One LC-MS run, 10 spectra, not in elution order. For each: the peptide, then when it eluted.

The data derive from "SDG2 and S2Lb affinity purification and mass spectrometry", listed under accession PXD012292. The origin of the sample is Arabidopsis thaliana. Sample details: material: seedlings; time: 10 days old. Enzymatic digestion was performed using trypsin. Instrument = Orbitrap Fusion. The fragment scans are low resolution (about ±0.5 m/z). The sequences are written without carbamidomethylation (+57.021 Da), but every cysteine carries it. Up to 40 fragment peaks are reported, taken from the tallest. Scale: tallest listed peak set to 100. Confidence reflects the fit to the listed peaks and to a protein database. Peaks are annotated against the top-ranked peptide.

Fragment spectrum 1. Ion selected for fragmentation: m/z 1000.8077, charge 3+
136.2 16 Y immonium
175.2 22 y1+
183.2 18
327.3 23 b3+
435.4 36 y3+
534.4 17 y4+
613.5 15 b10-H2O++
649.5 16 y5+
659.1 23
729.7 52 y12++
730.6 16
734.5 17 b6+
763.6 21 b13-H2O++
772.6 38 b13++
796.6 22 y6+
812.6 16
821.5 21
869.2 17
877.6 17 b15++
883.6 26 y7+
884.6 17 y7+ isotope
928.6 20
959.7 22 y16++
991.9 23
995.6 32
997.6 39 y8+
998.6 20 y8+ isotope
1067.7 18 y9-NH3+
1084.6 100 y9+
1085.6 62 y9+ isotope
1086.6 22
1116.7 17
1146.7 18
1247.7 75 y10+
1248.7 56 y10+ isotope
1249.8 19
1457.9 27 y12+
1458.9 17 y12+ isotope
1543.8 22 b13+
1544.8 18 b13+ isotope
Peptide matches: {"AVRPFYTM[Oxidation]TCADNPLYSNSFDVFIR": "99%"}
tR = 85.9 min

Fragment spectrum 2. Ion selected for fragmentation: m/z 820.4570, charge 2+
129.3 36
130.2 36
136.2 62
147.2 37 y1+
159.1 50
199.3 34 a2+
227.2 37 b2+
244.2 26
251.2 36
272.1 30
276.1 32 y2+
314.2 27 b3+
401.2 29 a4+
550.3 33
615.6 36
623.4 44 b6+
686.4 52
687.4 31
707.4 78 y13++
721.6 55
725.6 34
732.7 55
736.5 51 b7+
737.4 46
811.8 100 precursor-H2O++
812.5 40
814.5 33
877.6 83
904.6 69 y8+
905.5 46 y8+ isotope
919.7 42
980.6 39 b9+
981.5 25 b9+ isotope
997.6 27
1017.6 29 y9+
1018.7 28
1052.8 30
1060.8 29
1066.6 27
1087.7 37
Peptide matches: {"ILSDGHLPFIGLTEK": "99%"}
tR = 69.8 min

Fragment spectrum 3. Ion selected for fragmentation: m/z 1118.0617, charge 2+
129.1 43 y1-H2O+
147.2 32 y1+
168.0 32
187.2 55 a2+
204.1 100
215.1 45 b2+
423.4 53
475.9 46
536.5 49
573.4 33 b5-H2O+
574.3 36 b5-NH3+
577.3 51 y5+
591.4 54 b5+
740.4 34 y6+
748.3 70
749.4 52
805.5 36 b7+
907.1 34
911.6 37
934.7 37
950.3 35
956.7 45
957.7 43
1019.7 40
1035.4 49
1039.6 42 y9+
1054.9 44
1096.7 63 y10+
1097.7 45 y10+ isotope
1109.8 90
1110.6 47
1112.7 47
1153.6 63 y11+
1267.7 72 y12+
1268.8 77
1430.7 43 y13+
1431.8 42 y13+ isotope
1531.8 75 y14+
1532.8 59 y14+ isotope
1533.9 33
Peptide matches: {"TLVNYLTYNGGEGLYTEVTK": "99%"}
tR = 80.6 min

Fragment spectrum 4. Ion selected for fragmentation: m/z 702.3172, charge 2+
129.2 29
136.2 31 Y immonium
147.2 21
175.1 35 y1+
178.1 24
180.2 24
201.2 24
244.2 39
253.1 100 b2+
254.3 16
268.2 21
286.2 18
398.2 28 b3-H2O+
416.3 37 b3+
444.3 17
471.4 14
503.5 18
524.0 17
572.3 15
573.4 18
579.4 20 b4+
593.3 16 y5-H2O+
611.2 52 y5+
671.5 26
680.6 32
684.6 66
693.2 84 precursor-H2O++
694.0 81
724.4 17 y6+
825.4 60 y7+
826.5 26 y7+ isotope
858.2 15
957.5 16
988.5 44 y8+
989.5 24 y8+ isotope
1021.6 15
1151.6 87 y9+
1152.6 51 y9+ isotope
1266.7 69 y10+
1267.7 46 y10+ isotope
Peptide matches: {"HDYYTIGTYDR": "99%"}
tR = 33.0 min

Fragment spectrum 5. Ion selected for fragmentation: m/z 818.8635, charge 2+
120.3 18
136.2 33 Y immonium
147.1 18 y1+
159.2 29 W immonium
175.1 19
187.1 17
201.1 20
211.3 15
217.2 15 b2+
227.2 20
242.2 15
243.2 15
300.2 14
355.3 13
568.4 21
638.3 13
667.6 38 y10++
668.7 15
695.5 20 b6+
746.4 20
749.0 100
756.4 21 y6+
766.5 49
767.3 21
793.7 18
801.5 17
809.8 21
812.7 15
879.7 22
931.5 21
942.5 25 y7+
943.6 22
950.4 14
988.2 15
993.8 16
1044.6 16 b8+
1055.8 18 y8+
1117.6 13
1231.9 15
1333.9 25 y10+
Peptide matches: {"DTSDYLWYMTDVK": "99%"}
tR = 89.6 min

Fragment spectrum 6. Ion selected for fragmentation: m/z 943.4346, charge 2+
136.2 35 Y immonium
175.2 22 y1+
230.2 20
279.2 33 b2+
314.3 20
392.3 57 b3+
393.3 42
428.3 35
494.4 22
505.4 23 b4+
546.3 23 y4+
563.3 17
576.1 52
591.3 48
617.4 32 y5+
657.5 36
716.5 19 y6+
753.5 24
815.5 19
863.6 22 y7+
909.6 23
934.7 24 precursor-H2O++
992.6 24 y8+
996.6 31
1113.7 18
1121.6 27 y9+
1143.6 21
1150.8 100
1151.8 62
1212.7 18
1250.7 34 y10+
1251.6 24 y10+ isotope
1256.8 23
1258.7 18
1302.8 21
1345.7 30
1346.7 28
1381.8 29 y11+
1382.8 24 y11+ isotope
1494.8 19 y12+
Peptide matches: {"DYLLMEEEFVANQER": "99%"}
tR = 88.6 min

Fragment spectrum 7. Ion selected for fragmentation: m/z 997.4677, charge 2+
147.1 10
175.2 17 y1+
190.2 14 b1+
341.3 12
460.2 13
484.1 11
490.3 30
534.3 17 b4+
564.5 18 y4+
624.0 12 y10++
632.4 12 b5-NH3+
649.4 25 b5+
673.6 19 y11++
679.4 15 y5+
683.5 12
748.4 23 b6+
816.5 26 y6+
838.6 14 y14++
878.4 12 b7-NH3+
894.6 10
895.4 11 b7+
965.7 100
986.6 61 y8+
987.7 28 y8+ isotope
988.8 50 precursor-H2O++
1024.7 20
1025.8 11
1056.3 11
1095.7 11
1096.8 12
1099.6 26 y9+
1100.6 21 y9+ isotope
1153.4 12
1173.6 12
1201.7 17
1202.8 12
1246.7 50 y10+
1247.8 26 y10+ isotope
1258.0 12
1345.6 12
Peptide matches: {"[Acetyl]-M[Oxidation]ENTDVFLGLHDFLER": "99%"}
tR = 101.3 min

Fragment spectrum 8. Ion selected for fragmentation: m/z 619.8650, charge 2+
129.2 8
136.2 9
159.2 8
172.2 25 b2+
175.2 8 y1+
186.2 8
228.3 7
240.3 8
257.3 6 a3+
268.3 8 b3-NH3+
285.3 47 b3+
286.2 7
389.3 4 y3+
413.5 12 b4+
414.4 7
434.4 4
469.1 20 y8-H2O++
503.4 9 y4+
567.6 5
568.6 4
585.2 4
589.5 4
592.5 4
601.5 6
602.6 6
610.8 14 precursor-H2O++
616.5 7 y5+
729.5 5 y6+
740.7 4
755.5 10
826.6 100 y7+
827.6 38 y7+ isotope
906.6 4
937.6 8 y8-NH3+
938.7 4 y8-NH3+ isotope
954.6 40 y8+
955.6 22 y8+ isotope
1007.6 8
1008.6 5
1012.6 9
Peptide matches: {"NGIQPIINTIR": "99%"}
tR = 53.2 min

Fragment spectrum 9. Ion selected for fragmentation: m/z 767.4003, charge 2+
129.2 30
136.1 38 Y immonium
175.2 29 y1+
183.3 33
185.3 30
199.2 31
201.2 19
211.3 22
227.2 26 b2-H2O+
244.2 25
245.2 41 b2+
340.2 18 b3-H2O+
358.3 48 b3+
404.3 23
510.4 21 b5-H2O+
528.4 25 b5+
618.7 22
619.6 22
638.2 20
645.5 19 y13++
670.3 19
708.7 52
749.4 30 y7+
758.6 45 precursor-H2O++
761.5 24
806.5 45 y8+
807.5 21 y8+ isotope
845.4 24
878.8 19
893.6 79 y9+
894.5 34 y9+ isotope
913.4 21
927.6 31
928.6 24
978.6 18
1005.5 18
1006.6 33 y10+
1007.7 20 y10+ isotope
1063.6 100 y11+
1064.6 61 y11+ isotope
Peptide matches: {"EDLIGLSGYSGLGPR": "99%"}
tR = 75.0 min

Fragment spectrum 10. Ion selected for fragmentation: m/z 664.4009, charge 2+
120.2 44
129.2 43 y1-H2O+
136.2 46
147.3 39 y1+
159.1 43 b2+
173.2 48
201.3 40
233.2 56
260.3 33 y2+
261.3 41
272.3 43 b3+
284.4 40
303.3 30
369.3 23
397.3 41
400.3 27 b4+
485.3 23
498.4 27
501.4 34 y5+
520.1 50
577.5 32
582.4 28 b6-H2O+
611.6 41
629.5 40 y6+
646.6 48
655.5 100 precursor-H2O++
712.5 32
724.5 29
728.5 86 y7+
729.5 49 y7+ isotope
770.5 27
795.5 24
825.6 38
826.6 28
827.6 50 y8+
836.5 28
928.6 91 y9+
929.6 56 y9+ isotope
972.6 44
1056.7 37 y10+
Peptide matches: {"TGLQTVVQAGLLK": "99%"}
tR = 63.3 min